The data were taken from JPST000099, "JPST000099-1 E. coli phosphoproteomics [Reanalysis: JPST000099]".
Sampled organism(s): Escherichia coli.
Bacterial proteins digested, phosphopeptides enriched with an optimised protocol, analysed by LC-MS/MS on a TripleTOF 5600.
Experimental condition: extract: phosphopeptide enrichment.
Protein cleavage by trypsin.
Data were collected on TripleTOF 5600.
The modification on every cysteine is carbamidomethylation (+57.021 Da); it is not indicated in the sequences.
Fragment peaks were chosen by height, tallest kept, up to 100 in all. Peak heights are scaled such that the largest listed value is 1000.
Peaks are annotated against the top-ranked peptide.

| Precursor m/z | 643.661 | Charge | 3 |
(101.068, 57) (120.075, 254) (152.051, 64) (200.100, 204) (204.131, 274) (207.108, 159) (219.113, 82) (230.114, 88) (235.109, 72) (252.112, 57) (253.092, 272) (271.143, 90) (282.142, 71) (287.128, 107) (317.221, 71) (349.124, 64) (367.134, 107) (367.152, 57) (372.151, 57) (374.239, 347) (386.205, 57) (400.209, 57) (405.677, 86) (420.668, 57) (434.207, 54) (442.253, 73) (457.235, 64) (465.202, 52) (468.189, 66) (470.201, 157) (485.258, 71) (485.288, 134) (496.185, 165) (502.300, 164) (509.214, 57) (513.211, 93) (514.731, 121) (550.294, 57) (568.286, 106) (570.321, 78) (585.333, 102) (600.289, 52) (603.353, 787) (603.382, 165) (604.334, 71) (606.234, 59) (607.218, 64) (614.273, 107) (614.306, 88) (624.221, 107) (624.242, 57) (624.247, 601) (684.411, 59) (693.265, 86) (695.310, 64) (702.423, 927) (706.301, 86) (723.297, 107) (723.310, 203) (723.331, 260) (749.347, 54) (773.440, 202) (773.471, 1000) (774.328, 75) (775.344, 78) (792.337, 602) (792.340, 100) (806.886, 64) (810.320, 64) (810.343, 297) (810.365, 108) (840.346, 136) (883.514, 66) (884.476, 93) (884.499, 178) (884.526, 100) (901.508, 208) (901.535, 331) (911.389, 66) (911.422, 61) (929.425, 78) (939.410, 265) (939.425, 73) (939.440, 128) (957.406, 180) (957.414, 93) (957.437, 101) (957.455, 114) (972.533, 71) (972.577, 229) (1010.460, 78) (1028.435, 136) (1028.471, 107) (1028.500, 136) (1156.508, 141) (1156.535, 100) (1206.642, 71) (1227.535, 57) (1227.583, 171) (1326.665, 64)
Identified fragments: y7 702.42 | y6 603.35 | b7-H2O 792.34 | y4 374.24 | b7 810.34 | y2 204.13 | b2 253.09 | b8-H2O 939.41 | y9 901.51 | b6 723.31 | y8 773.44 | b8 957.41 | b4 496.19 | y5 502.30 | b8-H2O^2+ 470.20 | b10 1156.51 | b9 1028.44 | b9^2+ 514.73 | b11^2+ 614.27 | b3 367.13 | y6-H2O 585.33 | y9-NH3 884.48 | internal TQ 230.11 | b7^2+ 405.68 | internal FA 219.11 | y9-H2O^2+ 442.25 | internal SF 235.11 | y3 317.22 | y10 972.53 | y12 1206.64 | y9-H2O 883.51 | b3-H2O 349.12 | b5-NH3 607.22 | a6 695.31 | b15^2+ 806.89 | b5-H2O 606.23 | y7-H2O 684.41 | internal NEQ 372.15 | internal VTQG 386.21 | internal HNEQ 509.21 | b5 624.24 | b11 1227.54 | internal SFAQ 434.21
Best candidate: DHNEQVSFAQAVTQGLGK (99%)
Modifications: none; Chemical formula: C82H129N25O29; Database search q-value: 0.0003; Source protein: Threonine synthase (thrC, P00934); Protein's organism: Escherichia coli; Observed mass: 1927.961 Da; Order taken from the database: D1-H2, G17-K18